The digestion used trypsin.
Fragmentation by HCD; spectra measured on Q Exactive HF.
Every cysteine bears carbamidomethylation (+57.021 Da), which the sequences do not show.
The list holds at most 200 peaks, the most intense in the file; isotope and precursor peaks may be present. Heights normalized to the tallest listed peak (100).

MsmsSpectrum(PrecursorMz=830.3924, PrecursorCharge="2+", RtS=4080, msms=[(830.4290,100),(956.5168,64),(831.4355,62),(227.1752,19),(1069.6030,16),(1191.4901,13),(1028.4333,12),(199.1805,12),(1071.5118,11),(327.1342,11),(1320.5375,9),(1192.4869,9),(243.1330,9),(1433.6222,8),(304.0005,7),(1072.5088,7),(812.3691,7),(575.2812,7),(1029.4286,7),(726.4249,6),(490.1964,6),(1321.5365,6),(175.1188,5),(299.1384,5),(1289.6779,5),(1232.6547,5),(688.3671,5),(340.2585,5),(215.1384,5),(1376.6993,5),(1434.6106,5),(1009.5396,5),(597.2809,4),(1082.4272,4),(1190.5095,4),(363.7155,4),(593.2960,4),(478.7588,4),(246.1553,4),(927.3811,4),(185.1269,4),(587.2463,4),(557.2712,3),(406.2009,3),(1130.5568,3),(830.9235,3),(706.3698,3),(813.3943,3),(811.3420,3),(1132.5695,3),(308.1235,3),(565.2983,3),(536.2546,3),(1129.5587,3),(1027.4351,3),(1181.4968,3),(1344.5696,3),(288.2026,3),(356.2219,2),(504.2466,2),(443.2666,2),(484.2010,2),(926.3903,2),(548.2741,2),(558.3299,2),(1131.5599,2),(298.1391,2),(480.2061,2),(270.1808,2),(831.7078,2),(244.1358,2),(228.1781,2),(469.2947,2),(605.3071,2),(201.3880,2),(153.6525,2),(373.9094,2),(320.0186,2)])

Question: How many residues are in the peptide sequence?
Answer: 13 amino acid residues.

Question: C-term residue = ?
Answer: R (arginine).

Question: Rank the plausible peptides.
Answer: LLLEYTDTN(deam)YEER, very likely

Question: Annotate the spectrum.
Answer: 175.1188 = y1, 199.1805 = a2, 227.1752 = b2, 228.1781 = b2 13C, 340.2585 = b3, 356.2219 = internal-LLE, 406.2009 = internal-LEY, 469.2947 = b4, 587.2463 = y9-H2O^2, 927.3811 = y7, 1028.4333 = y8, 1029.4286 = y8 13C, 1191.4901 = y9, 1192.4869 = y9 13C, 1320.5375 = y10, 1321.5365 = y10 13C, 1433.6222 = y11